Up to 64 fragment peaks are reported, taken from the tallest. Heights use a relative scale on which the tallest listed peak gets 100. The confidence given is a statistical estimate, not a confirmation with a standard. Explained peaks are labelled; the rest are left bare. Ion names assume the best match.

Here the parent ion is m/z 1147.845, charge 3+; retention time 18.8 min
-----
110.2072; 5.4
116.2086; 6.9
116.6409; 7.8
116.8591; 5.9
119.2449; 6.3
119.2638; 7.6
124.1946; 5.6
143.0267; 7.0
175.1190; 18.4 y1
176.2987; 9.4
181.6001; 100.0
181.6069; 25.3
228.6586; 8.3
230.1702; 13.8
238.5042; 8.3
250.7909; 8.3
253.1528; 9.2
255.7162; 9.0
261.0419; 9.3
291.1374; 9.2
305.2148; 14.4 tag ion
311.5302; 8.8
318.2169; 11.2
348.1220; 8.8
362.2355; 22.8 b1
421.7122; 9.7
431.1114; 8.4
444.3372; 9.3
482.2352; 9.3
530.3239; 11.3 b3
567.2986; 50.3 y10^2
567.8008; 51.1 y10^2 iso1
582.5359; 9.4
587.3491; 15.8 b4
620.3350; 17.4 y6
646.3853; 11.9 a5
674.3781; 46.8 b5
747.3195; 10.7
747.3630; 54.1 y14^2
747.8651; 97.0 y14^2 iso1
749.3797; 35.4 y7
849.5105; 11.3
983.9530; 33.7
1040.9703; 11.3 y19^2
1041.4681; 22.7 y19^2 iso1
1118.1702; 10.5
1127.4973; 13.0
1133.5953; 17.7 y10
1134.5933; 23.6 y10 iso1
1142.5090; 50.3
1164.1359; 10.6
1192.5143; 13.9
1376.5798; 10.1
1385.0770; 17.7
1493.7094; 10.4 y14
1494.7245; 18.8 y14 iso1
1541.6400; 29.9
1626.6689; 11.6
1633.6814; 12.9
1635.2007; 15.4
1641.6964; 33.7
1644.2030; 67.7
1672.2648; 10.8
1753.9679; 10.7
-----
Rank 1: (tmtpro)-GPAGSPC(cam)EEGDDVEEDGTSDLRDEASSVTR
How sure: strong, 90%
Chemical formula: C130[13C]7H218N38[15N]2O61S
Cleavages seen: 10 of 29
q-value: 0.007
From protein: Zinc finger CCCH domain-containing protein 18 (Zc3h18, Q0P678)
Order not shown by the fragments: P2-A3, P6-D11, D12-D16, G17-D20, L21-D23, A25-T29

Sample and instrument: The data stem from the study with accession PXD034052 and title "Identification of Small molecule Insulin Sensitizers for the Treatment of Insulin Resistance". Taxonomy: Mus musculus. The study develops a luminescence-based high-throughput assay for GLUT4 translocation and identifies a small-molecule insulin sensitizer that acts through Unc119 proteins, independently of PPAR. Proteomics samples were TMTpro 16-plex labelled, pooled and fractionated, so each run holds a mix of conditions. Reduction, alkylation, SP3 cleanup, trypsin/Lys-C digestion, TMTpro-16plex labelling, pooling, basic pH reverse-phase fractionation (24 fractions, 12 analysed), stage-tip desalting, LC-MS/MS on Orbitrap Eclipse. Experimental condition: multiplex: pooled TMTpro-16plex channels of mixed experimental conditions. Protein digestion was performed with trypsin. For these measurements the instrument was Orbitrap Eclipse and fragmentation was done by HCD.